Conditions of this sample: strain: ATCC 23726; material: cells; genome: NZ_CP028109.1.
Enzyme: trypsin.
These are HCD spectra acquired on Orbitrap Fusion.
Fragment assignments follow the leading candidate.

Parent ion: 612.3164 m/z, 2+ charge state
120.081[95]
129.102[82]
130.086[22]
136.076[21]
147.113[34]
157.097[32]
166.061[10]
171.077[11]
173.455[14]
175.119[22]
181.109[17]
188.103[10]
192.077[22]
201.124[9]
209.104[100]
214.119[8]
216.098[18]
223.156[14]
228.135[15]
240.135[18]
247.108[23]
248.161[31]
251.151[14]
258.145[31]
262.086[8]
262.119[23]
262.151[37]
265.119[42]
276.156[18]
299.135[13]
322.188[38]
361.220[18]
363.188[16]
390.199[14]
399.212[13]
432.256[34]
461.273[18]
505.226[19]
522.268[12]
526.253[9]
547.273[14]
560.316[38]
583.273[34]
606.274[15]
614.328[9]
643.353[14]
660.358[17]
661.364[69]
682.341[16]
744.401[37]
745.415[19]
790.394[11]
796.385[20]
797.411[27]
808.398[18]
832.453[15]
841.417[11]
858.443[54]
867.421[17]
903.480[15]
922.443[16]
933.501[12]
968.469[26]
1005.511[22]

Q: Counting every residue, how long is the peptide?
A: 12 amino acid residues.

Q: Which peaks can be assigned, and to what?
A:
* 147.113 = y1
* 248.161 = y2
* 363.188 = y3
* 526.253 = y4
* 583.273 = y5
* 682.341 = y6
* 796.385 = y7
* 867.421 = y8
* 968.469 = y9
* 157.097 = b2
* 130.086 = y1-NH3
* 129.102 = a2
* 240.135 = int. GVT-H2O
* 258.145 = int. GVT
* 136.076 = imm Y

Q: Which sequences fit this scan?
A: {"VGVTANVGYDTK": 0.99}

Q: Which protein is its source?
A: Autotransporter beta-domain protein (HMPREF0397_1159, D5RD74), residues 2311 to 2322 (other genes whose proteins hold it: 1).

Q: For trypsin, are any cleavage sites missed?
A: No.